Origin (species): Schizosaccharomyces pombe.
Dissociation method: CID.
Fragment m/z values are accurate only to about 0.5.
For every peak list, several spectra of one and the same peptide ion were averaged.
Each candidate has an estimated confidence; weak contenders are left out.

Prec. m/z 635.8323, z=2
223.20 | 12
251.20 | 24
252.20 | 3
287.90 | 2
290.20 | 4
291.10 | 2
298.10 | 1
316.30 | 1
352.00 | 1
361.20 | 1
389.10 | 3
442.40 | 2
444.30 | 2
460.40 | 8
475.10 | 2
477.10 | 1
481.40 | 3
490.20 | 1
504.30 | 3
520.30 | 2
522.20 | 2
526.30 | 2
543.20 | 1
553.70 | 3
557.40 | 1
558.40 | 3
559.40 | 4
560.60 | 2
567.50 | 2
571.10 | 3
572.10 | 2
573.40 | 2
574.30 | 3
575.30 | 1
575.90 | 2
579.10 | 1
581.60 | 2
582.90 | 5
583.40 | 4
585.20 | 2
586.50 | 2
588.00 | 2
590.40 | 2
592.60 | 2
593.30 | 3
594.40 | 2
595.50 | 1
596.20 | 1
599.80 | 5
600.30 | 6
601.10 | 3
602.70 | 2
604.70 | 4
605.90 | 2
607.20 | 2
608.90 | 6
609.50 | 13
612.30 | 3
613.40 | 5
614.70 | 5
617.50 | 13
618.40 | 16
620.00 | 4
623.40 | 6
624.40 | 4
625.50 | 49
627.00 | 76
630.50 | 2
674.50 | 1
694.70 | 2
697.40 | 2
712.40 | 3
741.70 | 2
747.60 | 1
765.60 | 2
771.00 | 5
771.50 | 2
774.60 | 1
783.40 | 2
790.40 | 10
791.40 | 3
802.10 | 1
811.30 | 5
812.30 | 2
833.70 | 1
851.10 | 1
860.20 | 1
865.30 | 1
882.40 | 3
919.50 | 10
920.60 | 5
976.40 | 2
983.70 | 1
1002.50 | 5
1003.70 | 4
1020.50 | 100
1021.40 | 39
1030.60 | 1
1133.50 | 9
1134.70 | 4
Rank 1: HITEC(cam)AVATLR (99%)
Monoisotopic mass: 1269.6500 Da
Intensity explained: 54%
Bonds covered: 7 of 10
Fragment annotation: 223.20 [a2], 251.20 [b2], 389.10 [y3], 481.40 [b4], 559.40 [y5], 612.30 [y6-H2O], 627.00 [parent-H2O++], 712.40 [b6], 790.40 [y7], 791.40 [y7 isotope], 811.30 [b7], 812.30 [b7 isotope], 882.40 [b8], 919.50 [y8], 920.60 [y8 isotope], 1002.50 [y9-H2O], 1020.50 [y9], 1021.40 [y9 isotope], 1133.50 [y10], 1134.70 [y10 isotope]